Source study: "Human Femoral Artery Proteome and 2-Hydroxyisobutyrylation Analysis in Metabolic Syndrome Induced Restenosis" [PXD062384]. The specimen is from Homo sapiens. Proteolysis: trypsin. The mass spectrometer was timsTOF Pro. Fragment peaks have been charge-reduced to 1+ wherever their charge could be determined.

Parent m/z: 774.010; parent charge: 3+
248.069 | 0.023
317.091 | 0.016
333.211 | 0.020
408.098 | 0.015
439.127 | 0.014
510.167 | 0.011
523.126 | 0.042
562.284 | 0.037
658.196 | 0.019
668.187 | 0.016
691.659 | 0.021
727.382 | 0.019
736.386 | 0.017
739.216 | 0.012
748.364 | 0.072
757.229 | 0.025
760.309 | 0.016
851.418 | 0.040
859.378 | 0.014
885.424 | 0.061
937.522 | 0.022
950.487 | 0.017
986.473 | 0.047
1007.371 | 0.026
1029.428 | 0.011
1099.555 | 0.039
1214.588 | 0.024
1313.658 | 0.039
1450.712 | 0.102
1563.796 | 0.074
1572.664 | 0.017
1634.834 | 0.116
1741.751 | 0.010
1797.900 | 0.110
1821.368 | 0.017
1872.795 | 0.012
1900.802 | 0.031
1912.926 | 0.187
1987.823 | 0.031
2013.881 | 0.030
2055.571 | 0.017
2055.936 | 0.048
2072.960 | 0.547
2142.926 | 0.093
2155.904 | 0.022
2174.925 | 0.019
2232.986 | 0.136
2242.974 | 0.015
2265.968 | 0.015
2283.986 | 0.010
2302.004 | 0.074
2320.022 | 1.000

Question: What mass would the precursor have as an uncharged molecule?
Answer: Multiplying (m/z − 1.00728) by 3 gives a neutral mass of 2319.008 Da.

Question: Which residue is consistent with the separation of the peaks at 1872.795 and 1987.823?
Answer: Difference 115.028, in line with aspartate (D) (residue mass 115.027).

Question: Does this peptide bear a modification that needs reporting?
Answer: Yes, it bears carbamidomethylation on C2 and carbamidomethylation on C3.

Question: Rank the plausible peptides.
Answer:
1. SC[Carbamidomethyl]C[Carbamidomethyl]DYALHVDITHWNDSVK (0.99)

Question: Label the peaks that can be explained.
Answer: 248.069 (b2) | 333.211 (y3) | 408.098 (b3) | 439.127 (C[Carbamidomethyl]DY internal) | 510.167 (C[Carbamidomethyl]DYA internal) | 523.126 (b4) | 562.284 (y5) | 668.187 (b5-H2O) | 691.659 (y17+++) | 739.216 (b6-H2O) | 748.364 (y6) | 757.229 (b6) | 885.424 (y7) | 986.473 (y8) | 1007.371 (b8) | 1099.555 (y9) | 1214.588 (y10) | 1313.658 (y11) | 1450.712 (y12) | 1563.796 (y13) | 1572.664 (b13) | 1634.834 (y14) | 1797.900 (y15) | 1872.795 (b15) | 1912.926 (y16) | 1987.823 (b16) | 2055.936 (y17-NH3) | 2072.960 (y17) | 2155.904 (b18-H2O) | 2232.986 (y18) | 2320.022 (prec)